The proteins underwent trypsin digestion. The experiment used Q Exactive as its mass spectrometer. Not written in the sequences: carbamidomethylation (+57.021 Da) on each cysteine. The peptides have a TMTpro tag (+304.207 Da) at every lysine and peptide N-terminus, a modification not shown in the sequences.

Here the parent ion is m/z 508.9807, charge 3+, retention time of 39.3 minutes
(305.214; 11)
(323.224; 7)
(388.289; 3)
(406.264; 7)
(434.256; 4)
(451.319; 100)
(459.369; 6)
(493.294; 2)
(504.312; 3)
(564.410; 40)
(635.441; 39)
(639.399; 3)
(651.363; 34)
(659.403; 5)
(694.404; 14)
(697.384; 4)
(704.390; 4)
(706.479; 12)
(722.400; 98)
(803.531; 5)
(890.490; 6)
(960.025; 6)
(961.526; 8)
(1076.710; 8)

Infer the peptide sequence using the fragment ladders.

For the precursor at m/z 508.9807 in charge state 3+, the neutral mass is 1523.920 Da.

y ladder from the C-terminus, baseline water + proton = 19.018:
y1 451.319: +432.301 = K(+304.21)
y3 635.441: +184.122 = possibly A + L/I
y4 706.479: +71.038 = A
y5 803.531: +97.052 = P
Subtracting the last y ion from MH+: 721.40 = a stretch that the mass alone does not identify

With a proton (1.007) as the starting point, the b ladder from the N-terminus reads:
b1 406.264: +405.257 = T with the terminal +304.21
b2 493.294: +87.030 = S
b4 651.363: +158.069 = possibly A + S, or G + T
b5 722.400: +71.037 = A
b7 890.490: +168.090 = possibly A + P
b8 961.526: +71.036 = A
Between the last b ion and the whole peptide (MH+ - H2O): 545.39 = possibly K(+304.21) + L/I

From b 961.526, y 451.319 and the neutral mass: 113.09 = L/I

Putting the steps together: TS{158.069}APAALK. This is not a full sequence. Read L as L or I.

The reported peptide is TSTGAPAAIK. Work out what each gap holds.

The gap of 158.069 is TG, calculated 158.069.
Whole peptide: calculated 1523.917 Da, measured 1523.920.

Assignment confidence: very strong, 99%
Peak annotations:
451.32  y1
635.44  y3
706.48  y4
803.53  y5
406.26  b1
493.29  b2
651.36  b4
722.40  b5
890.49  b7
961.53  b8
704.39  b5-H2O
694.40  a5
305.21  tag ion